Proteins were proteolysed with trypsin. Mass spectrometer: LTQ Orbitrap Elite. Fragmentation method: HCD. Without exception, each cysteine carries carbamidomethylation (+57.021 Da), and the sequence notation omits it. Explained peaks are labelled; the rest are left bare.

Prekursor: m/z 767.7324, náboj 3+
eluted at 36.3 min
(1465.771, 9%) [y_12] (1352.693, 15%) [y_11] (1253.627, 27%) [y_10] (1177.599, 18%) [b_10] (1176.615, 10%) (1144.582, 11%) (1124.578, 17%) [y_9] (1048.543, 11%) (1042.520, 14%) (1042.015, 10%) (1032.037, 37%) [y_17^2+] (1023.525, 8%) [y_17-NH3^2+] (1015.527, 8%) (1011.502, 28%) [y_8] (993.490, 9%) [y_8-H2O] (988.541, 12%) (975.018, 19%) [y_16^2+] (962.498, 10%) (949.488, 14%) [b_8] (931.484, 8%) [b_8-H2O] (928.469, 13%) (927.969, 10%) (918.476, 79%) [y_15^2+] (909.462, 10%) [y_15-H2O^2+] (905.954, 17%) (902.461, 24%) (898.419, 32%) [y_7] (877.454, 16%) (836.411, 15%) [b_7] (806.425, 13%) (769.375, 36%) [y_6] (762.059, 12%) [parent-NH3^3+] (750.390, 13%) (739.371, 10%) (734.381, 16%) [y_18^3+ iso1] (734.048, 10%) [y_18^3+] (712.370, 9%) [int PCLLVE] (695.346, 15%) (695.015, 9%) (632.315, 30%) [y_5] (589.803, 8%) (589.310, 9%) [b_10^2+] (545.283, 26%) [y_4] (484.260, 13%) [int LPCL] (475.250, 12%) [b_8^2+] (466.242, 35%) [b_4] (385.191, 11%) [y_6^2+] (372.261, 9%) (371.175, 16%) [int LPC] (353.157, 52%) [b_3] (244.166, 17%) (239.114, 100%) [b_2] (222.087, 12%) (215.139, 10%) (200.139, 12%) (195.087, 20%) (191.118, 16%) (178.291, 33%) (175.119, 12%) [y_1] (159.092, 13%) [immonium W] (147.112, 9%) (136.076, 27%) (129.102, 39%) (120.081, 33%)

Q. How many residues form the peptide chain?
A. Residue count: 19.

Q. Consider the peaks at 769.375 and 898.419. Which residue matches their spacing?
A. Spacing 129.044 -> glutamate (E), residue mass 129.043.

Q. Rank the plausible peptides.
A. THNLPCLLVELLEHSPWSR, probability 0.99